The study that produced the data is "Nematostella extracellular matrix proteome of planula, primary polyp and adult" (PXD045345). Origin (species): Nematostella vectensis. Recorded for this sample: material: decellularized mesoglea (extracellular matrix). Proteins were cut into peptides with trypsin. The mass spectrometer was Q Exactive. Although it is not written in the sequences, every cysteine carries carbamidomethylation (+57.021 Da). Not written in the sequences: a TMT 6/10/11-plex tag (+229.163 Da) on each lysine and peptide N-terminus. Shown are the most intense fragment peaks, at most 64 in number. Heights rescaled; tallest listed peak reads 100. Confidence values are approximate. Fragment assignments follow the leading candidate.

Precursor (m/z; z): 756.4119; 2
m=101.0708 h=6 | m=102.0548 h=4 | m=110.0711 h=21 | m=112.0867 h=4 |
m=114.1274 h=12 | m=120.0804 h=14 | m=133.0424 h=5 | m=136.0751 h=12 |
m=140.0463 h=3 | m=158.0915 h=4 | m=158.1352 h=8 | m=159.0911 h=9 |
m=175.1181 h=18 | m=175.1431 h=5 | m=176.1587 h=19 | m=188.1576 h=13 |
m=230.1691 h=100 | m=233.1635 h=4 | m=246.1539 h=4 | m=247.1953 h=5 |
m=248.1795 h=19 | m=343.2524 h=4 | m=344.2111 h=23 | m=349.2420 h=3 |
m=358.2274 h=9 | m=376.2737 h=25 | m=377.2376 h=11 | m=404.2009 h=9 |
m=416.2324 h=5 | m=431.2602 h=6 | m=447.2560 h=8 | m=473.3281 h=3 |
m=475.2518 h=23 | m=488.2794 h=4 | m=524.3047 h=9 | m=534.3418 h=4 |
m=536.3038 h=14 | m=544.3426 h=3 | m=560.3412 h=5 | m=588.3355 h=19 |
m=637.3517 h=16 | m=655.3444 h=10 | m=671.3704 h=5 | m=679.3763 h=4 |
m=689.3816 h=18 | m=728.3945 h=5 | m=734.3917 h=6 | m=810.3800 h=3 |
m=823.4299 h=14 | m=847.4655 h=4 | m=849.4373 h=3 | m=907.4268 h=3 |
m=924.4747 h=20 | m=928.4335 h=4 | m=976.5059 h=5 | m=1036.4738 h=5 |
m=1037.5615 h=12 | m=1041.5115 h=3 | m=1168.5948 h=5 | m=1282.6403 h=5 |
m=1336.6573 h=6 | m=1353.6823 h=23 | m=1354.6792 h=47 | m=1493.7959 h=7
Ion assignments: 376.2737 -> y1 | 536.3038 -> y2 | 637.3517 -> y3 | 823.4299 -> y4 | 924.4747 -> y5 | 1037.5615 -> y6 | 1168.5948 -> y7 | 344.2111 -> b1 | 475.2518 -> b2 | 588.3355 -> b3 | 689.3816 -> b4 | 976.5059 -> b6 | 671.3704 -> b4-H2O | 447.2560 -> a2 | 560.3412 -> a3 | 133.0424 -> imm C(cam) | 159.0911 -> imm W | 230.1691 -> cleaved tag
Sequences that fit:
* NMLTWTCK: secure
Chemical formula: C61[13C]8H112N14[15N]2O17S2
Theoretical neutral mass: 1510.8042 Da
Intensity explained: 46%
Protein match: PX domain-containing protein kinase-like protein (NEMVEDRAFT_v1g228135, A7RJF7)
Location: 174-181
Neutral mass: 1510.809 Da
Stretches of unproven order: none